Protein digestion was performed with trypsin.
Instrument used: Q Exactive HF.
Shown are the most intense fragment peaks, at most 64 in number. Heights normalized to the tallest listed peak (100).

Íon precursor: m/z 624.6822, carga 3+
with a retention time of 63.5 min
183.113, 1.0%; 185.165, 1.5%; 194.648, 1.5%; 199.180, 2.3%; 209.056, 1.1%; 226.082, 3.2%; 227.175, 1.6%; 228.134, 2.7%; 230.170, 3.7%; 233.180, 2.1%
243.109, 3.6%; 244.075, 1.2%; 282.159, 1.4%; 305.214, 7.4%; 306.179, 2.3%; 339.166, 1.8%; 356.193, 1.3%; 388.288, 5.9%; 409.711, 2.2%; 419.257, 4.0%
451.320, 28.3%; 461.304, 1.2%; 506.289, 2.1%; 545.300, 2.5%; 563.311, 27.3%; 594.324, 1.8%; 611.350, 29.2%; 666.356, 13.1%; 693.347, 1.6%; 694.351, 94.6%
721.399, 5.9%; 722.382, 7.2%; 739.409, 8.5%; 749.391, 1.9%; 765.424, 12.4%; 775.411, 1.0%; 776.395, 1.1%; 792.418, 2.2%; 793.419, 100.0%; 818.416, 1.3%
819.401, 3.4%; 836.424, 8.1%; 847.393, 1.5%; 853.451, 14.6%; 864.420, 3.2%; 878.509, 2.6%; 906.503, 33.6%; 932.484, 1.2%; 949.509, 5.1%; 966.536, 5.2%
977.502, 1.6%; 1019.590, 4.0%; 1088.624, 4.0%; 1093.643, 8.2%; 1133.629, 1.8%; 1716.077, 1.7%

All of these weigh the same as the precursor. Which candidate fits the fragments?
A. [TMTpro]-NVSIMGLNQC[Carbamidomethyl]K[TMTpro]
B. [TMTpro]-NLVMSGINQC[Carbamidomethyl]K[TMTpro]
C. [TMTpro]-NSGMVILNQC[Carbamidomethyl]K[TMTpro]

Option C. Compare the matched b and y ions: 10 for A, 10 for B and 14 for C.

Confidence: near certain
Peak annotations: y1 at 451.320, y2 at 611.350, y2++ at 306.179, y3 at 739.409, y4 at 853.451, y5 at 966.536, b1 at 419.257, b2 at 506.289, b3 at 563.311, b4 at 694.351, b5 at 793.419, b6 at 906.503, b7 at 1019.590, b8 at 1133.629, y2-NH3 at 594.324, y3-H2O at 721.399, y3-NH3 at 722.382, y4-NH3 at 836.424, y5-NH3 at 949.509, b3-H2O at 545.300, b5-H2O at 775.411, b5-NH3 at 776.395, a4 at 666.356, a5 at 765.424, a6 at 878.509, int(IL-CO) at 199.180, int(IL) at 227.175, int(LN) at 228.134, int(NQ) at 243.109, int(LNQ) at 356.193, whole tag at 305.214